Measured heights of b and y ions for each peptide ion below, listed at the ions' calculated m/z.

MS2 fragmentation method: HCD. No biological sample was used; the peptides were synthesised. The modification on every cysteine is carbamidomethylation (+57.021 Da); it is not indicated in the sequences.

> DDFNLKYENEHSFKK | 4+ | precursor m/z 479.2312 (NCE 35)
147.113 / 999 <y1>
231.061 / 338 <b2>
275.208 / 203 <y2>
323.687 / 117 <y5^2+>
388.208 / 52 <y6^2+>
422.276 / 112 <y3>
437.223 / 133 <y10^3+>
445.230 / 183 <y7^2+>
474.917 / 61 <y11^3+>
509.308 / 432 <y4>
509.751 / 205 <y8^2+>
512.932 / 248 <y12^3+>
561.954 / 366 <y13^3+>
591.283 / 804 <y9^2+>
600.297 / 111 <y14^3+>
646.367 / 277 <y5>
655.330 / 498 <y10^2+>
711.872 / 219 <y11^2+>
768.894 / 133 <y12^2+>
775.410 / 60 <y6>
889.453 / 115 <y7>
1018.495 / 85 <y8>
1181.559 / 136 <y9>

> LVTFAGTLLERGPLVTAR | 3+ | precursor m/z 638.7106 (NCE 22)
213.160 / 328 <b2>
314.207 / 76 <b3>
347.204 / 7 <y3>
435.269 / 11 <y8^2+>
461.276 / 12 <b4>
499.791 / 18 <y9^2+>
532.313 / 39 <b5>
556.333 / 32 <y10^2+>
601.351 / 22 <b11^2+>
612.875 / 26 <y11^2+>
663.399 / 35 <y12^2+>
691.909 / 270 <y13^2+>
727.428 / 260 <y14^2+>
800.962 / 211 <y15^2+>
851.486 / 999 <y16^2+>
901.020 / 39 <y17^2+>

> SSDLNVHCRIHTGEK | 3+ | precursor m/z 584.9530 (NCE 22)
147.113 / 117 <y1>
175.071 / 243 <b2>
290.098 / 210 <b3>
333.177 / 41 <y3>
403.182 / 79 <b4>
420.738 / 36 <y7^2+>
434.225 / 32 <y4>
500.753 / 117 <y8^2+>
517.225 / 68 <b5>
569.283 / 327 <y9^2+>
571.283 / 102 <y5>
591.788 / 45 <b10^2+>
616.294 / 43 <b6>
618.817 / 213 <y10^2+>
660.317 / 41 <b11^2+>
675.838 / 629 <y11^2+>
732.380 / 430 <y12^2+>
753.353 / 37 <b7>
789.894 / 999 <y13^2+>
803.873 / 242 <b14^2+>
833.410 / 170 <y14^2+>

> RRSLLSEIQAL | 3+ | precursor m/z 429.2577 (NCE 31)
132.102 / 265 <y1>
203.139 / 141 <y2>
313.708 / 10 <b5^2+>
357.224 / 39 <b6^2+>
421.746 / 999 <b7^2+>
478.288 / 448 <b8^2+>
513.326 / 3 <b4>
542.317 / 868 <b9^2+>
577.836 / 130 <b10^2+>
713.442 / 6 <b6>
842.484 / 55 <b7>
955.568 / 49 <b8>
1083.627 / 7 <b9>

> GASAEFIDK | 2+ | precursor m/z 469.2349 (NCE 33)
129.066 / 518 <b2>
147.113 / 999 <y1>
216.098 / 166 <b3>
262.140 / 355 <y2>
375.224 / 153 <y3>
405.206 / 82 <y7^2+>
522.292 / 349 <y4>
651.335 / 447 <y5>
722.372 / 311 <y6>
809.404 / 513 <y7>

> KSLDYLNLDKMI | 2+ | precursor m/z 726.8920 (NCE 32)
132.102 / 163 <y1>
216.134 / 234 <b2>
263.142 / 999 <y2>
329.218 / 243 <b3>
391.237 / 419 <y3>
444.245 / 539 <b4>
505.273 / 71 <y8^2+>
607.309 / 338 <b5>
661.345 / 653 <b11^2+>
720.393 / 452 <b6>
733.391 / 176 <y6>
834.436 / 380 <b7>
846.475 / 64 <y7>
947.520 / 452 <b8>
1009.539 / 127 <y8>
1062.547 / 948 <b9>
1124.566 / 96 <y9>
1190.642 / 280 <b10>
1237.650 / 71 <y10>
1324.682 / 115 <y11>